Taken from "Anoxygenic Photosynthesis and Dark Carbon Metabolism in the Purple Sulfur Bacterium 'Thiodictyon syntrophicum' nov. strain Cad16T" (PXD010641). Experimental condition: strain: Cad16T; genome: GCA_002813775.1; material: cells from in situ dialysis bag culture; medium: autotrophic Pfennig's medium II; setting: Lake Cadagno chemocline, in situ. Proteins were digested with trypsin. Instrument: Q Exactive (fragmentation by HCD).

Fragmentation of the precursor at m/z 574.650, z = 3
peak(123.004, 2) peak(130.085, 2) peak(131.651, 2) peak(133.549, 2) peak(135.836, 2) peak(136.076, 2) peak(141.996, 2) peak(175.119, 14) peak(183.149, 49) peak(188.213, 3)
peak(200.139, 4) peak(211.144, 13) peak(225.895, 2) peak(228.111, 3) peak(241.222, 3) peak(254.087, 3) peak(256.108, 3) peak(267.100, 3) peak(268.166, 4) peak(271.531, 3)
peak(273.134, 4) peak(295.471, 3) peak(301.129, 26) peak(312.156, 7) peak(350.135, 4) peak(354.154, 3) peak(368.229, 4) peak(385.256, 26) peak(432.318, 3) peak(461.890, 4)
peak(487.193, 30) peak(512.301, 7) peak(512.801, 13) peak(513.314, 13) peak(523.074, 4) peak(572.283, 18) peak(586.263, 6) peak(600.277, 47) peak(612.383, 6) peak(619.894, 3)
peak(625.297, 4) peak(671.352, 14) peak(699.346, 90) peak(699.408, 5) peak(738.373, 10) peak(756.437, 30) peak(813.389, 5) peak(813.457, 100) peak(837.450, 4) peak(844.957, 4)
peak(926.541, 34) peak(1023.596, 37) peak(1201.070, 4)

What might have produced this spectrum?
HYADIVPLGGSVQPLR
Chance of being right: 0.99

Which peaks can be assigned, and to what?
175.119 (y1) | 385.256 (y3) | 513.314 (y4) | 612.383 (y5) | 699.408 (y6) | 756.437 (y7) | 813.457 (y8) | 926.541 (y9) | 1023.596 (y10) | 512.301 (y10^2) | 301.129 (b2) | 487.193 (b4) | 600.277 (b5) | 699.346 (b6) | 368.229 (y3-NH3) | 354.154 (b3-H2O) | 273.134 (a2) | 572.283 (a5) | 671.352 (a6) | 183.149 (int. PL-CO) | 211.144 (int. PL) | 268.166 (int. PLG) | 350.135 (int. YAD) | 136.076 (imm Y)

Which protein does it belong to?
Adenylyl-sulfate reductase subunit beta (THSYN_16395, A0A2K8U9W0), residues 72 to 87.

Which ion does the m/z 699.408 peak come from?
The peak at m/z 699.408 is y6: the last 6 residues (SVQPLR), charge 1+.

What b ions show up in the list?
b2, b4, b5 and b6.

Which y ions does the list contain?
y1, y3, y4, y5, y6, y7, y8, y9 and y10.